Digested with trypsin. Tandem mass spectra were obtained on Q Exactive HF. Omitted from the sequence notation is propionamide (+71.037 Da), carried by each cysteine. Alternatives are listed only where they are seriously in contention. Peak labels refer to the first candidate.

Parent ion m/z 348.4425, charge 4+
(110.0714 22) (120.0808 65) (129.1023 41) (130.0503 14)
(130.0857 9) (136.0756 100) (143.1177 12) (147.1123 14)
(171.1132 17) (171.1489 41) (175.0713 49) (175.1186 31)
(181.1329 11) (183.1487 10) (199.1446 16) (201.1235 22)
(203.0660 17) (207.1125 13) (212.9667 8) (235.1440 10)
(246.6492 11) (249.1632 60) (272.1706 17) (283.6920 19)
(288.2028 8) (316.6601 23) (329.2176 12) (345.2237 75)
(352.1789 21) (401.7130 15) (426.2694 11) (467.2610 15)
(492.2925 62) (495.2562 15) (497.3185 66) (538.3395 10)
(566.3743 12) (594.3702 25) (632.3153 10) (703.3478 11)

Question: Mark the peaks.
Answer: 110.0714 immonium H, 120.0808 immonium F, 129.1023 y1-H2O, 130.0857 y1-NH3, 136.0756 immonium Y, 147.1123 y1, 316.6601 y5^2, 329.2176 b3, 352.1789 y6^2, 401.7130 y7^2, 426.2694 b4, 495.2562 y4, 632.3153 y5, 703.3478 y6

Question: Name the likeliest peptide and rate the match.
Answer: KISPYVAHSFNK (99%)

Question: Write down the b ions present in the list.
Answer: b3 and b4.

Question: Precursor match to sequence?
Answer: By calculation the m/z is 348.4424, which means an error of +0.3 ppm.

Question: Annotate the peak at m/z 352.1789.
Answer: That's y6^2 at m/z 352.1789, in other words the last 6 residues (AHSFNK), charge 2+.

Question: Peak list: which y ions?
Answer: y1, y4, y5, y6 and y7.